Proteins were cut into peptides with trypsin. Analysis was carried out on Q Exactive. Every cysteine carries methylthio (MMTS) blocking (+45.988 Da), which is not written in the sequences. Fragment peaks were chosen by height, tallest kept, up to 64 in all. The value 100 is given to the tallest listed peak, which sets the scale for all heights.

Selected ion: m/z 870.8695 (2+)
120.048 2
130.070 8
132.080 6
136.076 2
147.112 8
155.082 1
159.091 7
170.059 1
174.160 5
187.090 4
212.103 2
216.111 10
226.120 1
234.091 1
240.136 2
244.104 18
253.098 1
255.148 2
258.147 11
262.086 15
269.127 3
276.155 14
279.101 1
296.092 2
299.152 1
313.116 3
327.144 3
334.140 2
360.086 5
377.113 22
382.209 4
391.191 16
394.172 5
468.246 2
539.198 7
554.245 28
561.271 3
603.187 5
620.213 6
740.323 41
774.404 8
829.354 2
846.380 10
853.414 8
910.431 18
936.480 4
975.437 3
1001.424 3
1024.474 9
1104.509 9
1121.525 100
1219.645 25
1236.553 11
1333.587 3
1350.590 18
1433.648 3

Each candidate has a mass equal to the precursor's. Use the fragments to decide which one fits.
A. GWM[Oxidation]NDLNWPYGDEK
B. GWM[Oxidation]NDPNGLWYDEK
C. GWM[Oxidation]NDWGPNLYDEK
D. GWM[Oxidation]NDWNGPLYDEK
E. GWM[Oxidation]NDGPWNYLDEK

It's B: GWM[Oxidation]NDPNGLWYDEK. b and y ions with a match: 8 for A, 14 for B, 9 for C, 9 for D and 8 for E.

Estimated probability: 0.99
Peaks accounted for: 136.08: Y immonium, 147.11: y1, 159.09: W immonium, 212.10: int(PN), 216.11: a2, 234.09: int(M[Oxidation]N-CO), 244.10: b2, 258.15: y2-H2O, 262.09: int(M[Oxidation]N), 269.13: int(PNG), 276.16: y2, 327.14: b3-CH4SO, 377.11: int(M[Oxidation]ND), 382.21: int(PNGL), 554.25: y4, 561.27: y9 2+, 603.19: b5-NH3, 620.21: b5, 740.32: y5, 853.41: y6, 910.43: y7, 1001.42: b9, 1024.47: y8, 1104.51: y9-NH3, 1121.53: y9, 1236.55: y10, 1350.59: y11